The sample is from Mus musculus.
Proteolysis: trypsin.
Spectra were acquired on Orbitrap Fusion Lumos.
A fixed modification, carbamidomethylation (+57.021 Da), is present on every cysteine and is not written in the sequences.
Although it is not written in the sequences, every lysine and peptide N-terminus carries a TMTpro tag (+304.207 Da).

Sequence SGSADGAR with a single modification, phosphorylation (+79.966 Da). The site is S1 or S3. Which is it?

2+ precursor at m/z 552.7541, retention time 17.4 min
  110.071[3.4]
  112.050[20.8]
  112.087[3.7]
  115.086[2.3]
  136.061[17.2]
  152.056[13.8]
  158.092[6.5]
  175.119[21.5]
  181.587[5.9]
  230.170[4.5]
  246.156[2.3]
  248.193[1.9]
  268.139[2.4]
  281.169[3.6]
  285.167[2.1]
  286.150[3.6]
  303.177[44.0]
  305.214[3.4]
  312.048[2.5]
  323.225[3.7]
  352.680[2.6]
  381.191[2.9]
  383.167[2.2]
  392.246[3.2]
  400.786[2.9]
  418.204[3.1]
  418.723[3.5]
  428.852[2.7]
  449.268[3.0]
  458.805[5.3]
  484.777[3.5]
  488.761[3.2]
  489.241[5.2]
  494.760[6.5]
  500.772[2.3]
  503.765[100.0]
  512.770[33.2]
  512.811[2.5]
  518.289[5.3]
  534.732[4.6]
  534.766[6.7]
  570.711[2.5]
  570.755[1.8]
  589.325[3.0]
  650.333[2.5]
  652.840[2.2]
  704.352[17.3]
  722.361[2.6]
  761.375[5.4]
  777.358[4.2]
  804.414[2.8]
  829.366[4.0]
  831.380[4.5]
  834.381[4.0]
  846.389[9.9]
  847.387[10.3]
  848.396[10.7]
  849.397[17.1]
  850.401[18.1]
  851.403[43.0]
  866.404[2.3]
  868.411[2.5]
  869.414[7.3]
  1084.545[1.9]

Putting the modification on S3 matches b1 at 392.246 and b2 at 449.268; putting it on S1 does not. The modification is located at S3, i.e. SGS[Phospho]ADGAR.

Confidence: firm, 99%
Fragment matches: 112.087 is imm R-NH3 | 158.092 is y1-NH3 | 175.119 is y1 | 246.156 is y2 | 285.167 is y3-H2O | 286.150 is y3-NH3 | 303.177 is y3 | 305.214 is tag ion | 392.246 is b1 | 418.204 is y4 | 449.268 is b2 | 489.241 is y5 | 503.765 is p-H3PO4(2+) | 518.289 is b3-H3PO4 | 589.325 is b4-H3PO4 | 704.352 is b5-H3PO4 | 761.375 is b6-H3PO4